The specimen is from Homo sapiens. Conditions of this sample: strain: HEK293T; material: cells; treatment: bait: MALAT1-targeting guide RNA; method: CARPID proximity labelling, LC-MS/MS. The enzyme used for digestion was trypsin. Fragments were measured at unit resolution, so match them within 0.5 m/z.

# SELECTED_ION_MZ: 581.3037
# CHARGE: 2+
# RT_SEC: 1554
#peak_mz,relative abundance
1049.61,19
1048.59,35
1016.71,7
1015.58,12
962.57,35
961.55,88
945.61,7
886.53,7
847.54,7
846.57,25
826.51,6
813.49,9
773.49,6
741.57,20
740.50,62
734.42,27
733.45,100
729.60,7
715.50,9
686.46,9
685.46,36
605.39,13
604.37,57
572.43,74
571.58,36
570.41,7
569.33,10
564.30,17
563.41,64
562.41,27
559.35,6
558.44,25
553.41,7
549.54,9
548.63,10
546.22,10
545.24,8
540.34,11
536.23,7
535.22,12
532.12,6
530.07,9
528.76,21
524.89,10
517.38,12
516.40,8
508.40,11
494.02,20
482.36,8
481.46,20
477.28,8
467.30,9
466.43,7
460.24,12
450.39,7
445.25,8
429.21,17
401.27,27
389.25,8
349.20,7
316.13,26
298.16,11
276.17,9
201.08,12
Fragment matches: y2 +EK at 276.17, y3 +L at 389.25, y4 +Q at 517.38, y5 +S at 604.37, y6 +Q(deam) at 733.45, y7 +I at 846.57, y8 +D at 961.55, y8^2 at 481.46, y9 +S at 1048.59, y9^2 at 524.89, b2 +IS at 201.08, b3 +D at 316.13, b4 +I at 429.21, b5 +Q(deam) at 558.44, b7 +SQ at 773.49, b8 +L at 886.53, b9 +E at 1015.58, b3-18 at 298.16, b5-18 at 540.34, a4 at 401.27, prec-18^2 at 572.43, b5+i at 559.35, y5+i at 605.39, y6+i at 734.42, y7+i at 847.54, y8+i at 962.57, b9+i at 1016.71, y9+i at 1049.61
Peptide: ISDIQ(deam)SQLEK, firm, 99%
PTMs: deamidation on Q5; Precursor error: +0.3 ppm; Species: Homo sapiens; Neutral mass: 1160.593 Da; Order not fixed by the main ion series: none